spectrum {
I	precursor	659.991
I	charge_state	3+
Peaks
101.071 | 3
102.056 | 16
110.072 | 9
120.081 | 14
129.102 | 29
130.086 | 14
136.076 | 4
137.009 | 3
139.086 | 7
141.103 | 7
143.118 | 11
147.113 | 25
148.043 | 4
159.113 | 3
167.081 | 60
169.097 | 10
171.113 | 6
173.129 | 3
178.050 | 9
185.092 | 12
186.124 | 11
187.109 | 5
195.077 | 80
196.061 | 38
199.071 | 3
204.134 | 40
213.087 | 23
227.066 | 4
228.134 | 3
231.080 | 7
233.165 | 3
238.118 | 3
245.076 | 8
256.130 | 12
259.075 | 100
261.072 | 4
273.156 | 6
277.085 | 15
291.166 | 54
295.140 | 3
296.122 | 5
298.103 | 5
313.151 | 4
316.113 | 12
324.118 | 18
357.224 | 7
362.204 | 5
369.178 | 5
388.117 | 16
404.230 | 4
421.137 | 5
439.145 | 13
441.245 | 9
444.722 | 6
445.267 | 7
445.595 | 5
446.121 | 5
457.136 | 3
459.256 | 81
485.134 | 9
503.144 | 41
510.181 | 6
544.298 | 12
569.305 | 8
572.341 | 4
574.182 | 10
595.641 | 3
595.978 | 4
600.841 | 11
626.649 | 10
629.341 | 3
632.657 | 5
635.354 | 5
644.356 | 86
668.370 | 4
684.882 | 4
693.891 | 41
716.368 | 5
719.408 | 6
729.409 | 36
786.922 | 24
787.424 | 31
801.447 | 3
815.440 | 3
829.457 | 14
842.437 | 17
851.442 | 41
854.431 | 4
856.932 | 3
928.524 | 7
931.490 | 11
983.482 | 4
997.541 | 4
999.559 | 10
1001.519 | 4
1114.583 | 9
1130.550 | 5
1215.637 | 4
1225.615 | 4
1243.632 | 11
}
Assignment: EM[Oxidation]EDAVSIRPDFLPASGK (99%)
Labelled peaks: 259.075 (b(2)-H2O); 644.356 (y(12)++); 459.256 (y(5)); 291.166 (y(3)); 503.144 (b(4)-H2O); 851.442 (y(16)++); 693.891 (y(13)++); 204.134 (y(2)); 729.409 (y(14)++); 787.424 (y(15)++ isotope); 129.102 (y(1)-H2O); 147.113 (y(1)); 786.922 (y(15)++); 213.087 (b(2)-CH4SO); 842.437 (y(16)-H2O++); 388.117 (b(3)-H2O); 102.056 (a(1)); 277.085 (b(2)); 130.086 (y(1)-NH3); 120.081 (Imm-F); 544.298 (y(10)++); 256.130 (internal PAS); 316.113 (internal EDA); 186.124 (y(2)-H2O); 143.118 (internal AV-CO); 931.490 (y(9)); 600.841 (y(11)++); 169.097 (internal PA); 574.182 (b(5)-H2O); 441.245 (y(5)-H2O); 245.076 (internal ED); 357.224 (internal SIR); 141.103 (internal PA-CO); 719.408 (y(7)); 273.156 (y(3)-H2O); 171.113 (internal AV); 187.109 (y(2)-NH3); 298.103 (internal EDA-H2O); 362.204 (y(4)); 635.354 (y(12)-H2O++); 983.482 (b(9)-CH4SO); 572.341 (y(6)); 684.882 (y(13)-H2O++); 313.151 (internal PASG); 227.066 (internal ED-H2O); 238.118 (internal PAS-H2O)

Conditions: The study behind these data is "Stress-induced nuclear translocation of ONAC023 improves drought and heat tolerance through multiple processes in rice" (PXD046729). Biological source: Oryza sativa. The sample: strain: Zhonghua 11 (japonica); material: seedlings; extract: anti-FLAG immunoprecipitation, in-gel trypsin digest. Measurements were performed with LTQ Orbitrap Velos as the instrument.